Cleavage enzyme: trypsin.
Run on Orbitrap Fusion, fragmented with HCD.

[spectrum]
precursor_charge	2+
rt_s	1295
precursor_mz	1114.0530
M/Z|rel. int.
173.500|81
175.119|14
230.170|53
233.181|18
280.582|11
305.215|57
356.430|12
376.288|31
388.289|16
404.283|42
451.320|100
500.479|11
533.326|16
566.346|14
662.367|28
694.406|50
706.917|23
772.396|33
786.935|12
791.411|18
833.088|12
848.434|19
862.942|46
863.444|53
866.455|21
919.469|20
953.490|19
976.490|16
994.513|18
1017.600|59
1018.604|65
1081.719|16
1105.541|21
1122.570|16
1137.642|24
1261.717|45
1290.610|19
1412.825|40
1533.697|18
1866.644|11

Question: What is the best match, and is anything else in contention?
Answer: (tmtpro)-VEEEGAGEGAGAGDGADK(tmtpro), confident

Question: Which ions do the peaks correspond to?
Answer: 305.215 intact tag, 376.288 a1, 404.283 b1, 451.320 y1, 533.326 b2, 566.346 y2, 662.367 b3, 694.406 y4, 791.411 b4, 848.434 b5, 866.455 y6, 919.469 b6, 976.490 b7, 994.513 y8, 1105.541 b8, 1122.570 y10, 1290.610 b11, 1533.697 b14

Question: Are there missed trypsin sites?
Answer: No site was missed.

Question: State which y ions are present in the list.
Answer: y1, y2, y4, y6, y8 and y10.

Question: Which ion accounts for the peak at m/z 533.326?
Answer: m/z 533.326 corresponds to b2, i.e. the first 2 residues (VE), charge 1+.

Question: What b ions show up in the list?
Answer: b1, b2, b3, b4, b5, b6, b7, b8, b11 and b14.